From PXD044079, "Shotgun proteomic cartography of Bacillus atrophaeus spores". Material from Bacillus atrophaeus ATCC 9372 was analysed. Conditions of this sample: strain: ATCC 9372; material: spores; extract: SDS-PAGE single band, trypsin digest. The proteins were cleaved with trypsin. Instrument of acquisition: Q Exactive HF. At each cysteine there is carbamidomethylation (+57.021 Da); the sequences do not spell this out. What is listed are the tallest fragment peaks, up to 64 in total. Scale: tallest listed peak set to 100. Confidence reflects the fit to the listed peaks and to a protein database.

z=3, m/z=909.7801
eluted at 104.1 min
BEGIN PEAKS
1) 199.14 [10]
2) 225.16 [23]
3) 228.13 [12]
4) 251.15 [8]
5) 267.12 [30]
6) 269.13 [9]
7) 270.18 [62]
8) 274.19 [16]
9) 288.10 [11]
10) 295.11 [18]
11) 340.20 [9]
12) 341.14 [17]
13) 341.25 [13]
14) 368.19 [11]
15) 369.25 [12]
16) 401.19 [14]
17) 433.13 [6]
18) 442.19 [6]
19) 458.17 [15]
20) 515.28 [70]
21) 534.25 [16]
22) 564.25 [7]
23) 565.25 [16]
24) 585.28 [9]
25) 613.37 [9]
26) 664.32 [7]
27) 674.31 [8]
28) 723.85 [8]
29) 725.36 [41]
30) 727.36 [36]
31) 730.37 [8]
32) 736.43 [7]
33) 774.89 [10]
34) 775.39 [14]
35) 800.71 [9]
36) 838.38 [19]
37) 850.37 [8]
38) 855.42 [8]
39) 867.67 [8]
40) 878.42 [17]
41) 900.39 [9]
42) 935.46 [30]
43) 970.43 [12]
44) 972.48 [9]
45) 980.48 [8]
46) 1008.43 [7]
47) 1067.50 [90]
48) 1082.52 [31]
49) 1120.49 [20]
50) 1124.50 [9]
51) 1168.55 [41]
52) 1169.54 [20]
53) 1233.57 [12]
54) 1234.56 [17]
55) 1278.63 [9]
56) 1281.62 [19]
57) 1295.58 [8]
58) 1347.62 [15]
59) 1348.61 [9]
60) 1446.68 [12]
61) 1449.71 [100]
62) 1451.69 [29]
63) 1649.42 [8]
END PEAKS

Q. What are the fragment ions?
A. 267.12 is a2; 295.11 is b2; 341.14 is PDQ internal; 442.19 is TPDQ internal; 458.17 is b3; 515.28 is y5; 534.25 is y10++; 674.31 is b10++; 723.85 is b11++; 727.36 is y7; 838.38 is y8-NH3; 855.42 is y8; 970.43 is y9; 1067.50 is y10; 1120.49 is b8; 1168.55 is y11; 1233.57 is b9; 1234.56 is b9 isotope; 1281.62 is y12; 1347.62 is b10; 1446.68 is b11

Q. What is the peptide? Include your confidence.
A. MYYYKEELINVITPDQPDPEAAK 0.99

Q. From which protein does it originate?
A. CotJC protein (BATR1942_10415, A0ABM5LYM1), residues 1 to 23.

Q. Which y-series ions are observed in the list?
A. y5, y7, y8, y9, y10, y11 and y12.

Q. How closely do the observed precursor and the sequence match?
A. m/z calculated: 909.7789. Resulting error: +1.3 ppm.

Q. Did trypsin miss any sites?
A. The enzyme failed to cut after K5, giving a count of 1.